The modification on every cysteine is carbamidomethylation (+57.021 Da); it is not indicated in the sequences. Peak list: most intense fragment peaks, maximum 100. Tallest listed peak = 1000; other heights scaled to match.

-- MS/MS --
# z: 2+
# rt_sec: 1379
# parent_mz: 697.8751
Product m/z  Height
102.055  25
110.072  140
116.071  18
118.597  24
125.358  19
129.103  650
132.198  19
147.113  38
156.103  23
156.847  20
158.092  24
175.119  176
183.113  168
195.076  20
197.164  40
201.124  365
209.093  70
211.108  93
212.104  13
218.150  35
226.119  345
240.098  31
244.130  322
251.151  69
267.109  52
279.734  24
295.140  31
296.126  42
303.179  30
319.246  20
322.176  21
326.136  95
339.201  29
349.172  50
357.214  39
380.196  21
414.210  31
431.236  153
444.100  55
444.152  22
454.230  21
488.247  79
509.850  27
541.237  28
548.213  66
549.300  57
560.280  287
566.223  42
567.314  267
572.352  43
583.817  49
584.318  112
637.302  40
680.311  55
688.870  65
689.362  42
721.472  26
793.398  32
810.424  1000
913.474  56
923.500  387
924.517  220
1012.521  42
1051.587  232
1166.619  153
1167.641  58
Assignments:
| m/z | ion |
|---|---|
| 175.12 | y1 |
| 303.18 | y2 |
| 431.24 | y3 |
| 560.28 | y4 |
| 349.17 | y5++ |
| 810.42 | y6 |
| 923.50 | y7 |
| 1051.59 | y8 |
| 1166.62 | y9 |
| 583.82 | y9++ |
| 158.09 | y1-NH3 |
| 414.21 | y3-NH3 |
| 680.31 | y5-NH3 |
| 793.40 | y6-NH3 |
| 211.11 | b2-H2O |
| 326.14 | b3-H2O |
| 454.23 | b4-H2O |
| 567.31 | b5-H2O |
| 102.06 | a1 |
| 201.12 | a2 |
| 688.87 | p-H2O++ |
| 689.36 | p-NH3++ |
| 244.13 | internal DK |
| 251.15 | internal LH |
| 267.11 | internal HE |
| 357.21 | internal DKL |
| 380.20 | internal LHE |
| 110.07 | H immonium |
Sequence: EVDKLLHEQQR
Posterior probability: 99%
Calculated monoisotopic mass: 1393.7314 Da
Bond coverage: 9 of 10
Measured neutral mass: 1393.736 Da

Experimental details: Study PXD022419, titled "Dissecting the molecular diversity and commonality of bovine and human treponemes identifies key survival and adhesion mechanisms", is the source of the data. Sample conditions: material: cell pellet. The digesting enzyme was trypsin. Measurements were performed with Q Exactive as the instrument.